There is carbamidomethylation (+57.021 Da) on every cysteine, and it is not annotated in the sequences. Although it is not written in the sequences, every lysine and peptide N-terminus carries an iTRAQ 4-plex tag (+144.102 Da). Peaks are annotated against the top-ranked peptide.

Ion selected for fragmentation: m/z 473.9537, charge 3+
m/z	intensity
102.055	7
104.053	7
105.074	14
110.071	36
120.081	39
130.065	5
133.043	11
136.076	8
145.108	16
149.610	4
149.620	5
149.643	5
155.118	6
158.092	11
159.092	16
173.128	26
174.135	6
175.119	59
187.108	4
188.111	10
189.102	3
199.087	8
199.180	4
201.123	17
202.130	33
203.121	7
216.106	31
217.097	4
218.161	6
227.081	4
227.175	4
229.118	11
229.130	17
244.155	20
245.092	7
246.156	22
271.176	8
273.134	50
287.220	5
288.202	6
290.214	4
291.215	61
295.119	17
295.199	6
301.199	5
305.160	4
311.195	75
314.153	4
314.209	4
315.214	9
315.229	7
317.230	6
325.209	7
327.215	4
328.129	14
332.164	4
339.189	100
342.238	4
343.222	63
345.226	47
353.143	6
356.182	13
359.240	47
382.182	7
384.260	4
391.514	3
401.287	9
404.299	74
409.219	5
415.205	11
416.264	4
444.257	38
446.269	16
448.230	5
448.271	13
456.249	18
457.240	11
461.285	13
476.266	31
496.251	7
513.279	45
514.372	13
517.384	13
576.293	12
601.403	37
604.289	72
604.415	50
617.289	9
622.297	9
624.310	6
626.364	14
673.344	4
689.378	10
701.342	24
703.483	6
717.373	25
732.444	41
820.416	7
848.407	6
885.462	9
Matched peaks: y(1)+ +K 291.215; y(2)+ +L 404.299; y(3)+ +I 517.384; y(4)+ +S 604.415; y(5)+ +V 703.483; b(1)+ +G 202.130; b(2)+ +L 315.214; b(3)+ +E 444.257; b(4)+ +C 604.289; b(5)+ +L 717.373; b(7)-H2O+ 885.462; a(1)+ 174.135; a(2)+ 287.220; a(3)+ 416.264; a(4)+ 576.293; a(5)+ 689.378; internal SIL 314.209; imm E 102.055; imm C(cam) 133.043; tag ion 145.108
Candidate: GLECLVSILK (confident)
Chemical formula: C58[13C]6H114N14[15N]2O17S
Theoretical neutral mass: 1418.8411 Da
Error: -1.3 ppm
Explained intensity: 26%
Bond coverage: 9 of 9
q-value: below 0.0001
Residues the ladder does not order: none

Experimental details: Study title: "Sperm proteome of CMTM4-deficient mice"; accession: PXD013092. Material from Mus musculus was analysed. Experimental condition: material: sperm; itraq mix: Cmtm4 knockout and wild type. Protease: trypsin. Measured on Q Exactive.